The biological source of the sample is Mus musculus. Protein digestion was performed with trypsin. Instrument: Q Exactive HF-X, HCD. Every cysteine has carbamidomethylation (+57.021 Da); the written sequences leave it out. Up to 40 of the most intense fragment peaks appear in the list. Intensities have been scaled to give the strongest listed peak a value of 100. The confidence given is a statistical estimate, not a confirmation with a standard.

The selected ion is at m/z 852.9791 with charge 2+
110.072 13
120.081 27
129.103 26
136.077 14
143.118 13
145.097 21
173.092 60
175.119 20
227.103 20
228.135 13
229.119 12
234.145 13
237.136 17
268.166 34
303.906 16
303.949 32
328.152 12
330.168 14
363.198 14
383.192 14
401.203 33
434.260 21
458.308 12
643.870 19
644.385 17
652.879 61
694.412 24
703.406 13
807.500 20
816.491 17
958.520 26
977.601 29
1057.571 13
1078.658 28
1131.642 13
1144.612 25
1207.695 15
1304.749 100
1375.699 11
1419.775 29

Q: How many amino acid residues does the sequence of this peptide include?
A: Residues: 16.

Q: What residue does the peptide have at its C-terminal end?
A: K (lysine).

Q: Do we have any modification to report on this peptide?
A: Modifications to report: none.

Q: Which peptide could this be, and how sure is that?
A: ATIDPETGLLFLSLSK [high, 99%]

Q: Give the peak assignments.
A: Imm-F 120.081; y1-H2O 129.103; a2 145.097; b2 173.092; internal PE 227.103; internal ID 229.119; y2 234.145; b3-H2O 268.166; internal PET 328.152; internal TID 330.168; b4-H2O 383.192; b4 401.203; y4 434.260; y12-H2O^2 643.870; y12^2 652.879; y6 694.412; y7 807.500; y9 977.601; y10 1078.658; y11 1207.695; y12 1304.749; y13 1419.775
Probably mixed in: GLGTDEDSILNLLTSR/2 at m/z 852.45, with y1 175.119; b3 228.135; y3 363.198; y6 703.406; y7 816.491; y10 1131.642